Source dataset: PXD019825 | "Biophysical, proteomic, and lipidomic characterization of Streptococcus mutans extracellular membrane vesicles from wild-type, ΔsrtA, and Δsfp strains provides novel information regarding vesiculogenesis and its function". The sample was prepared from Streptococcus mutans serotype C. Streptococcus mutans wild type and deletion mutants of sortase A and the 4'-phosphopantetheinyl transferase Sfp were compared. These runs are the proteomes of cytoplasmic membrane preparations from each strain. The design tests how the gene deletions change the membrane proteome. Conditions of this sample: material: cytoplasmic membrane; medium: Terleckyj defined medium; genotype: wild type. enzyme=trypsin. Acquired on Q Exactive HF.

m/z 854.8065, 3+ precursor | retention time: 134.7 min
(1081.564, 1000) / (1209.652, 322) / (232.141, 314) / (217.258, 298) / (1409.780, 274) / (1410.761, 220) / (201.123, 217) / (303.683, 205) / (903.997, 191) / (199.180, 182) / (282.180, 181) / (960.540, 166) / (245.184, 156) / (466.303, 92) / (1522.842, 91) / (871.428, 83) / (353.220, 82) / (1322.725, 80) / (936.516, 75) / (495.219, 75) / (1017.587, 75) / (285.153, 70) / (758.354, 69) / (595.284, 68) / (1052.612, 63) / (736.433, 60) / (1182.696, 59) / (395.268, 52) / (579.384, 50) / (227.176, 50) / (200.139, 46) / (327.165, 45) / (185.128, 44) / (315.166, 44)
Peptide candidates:
#1 LSNGSALLGNLLSIKPILYFTDGR [high, 90%]
Modifications: none
Monoisotopic mass: 2561.4217 Da
Peak identities: 185.128 is AL internal | 199.180 is LL-CO internal | 201.123 is b2 | 227.176 is LL internal | 232.141 is y2 | 285.153 is LGN internal | 315.166 is b3 | 595.284 is y5 | 758.354 is y6 | 871.428 is y7 | 903.997 is y16++ | 960.540 is y17++ | 1052.612 is y19++ | 1081.564 is y9 | 1209.652 is y10 | 1322.725 is y11 | 1409.780 is y12 | 1522.842 is y13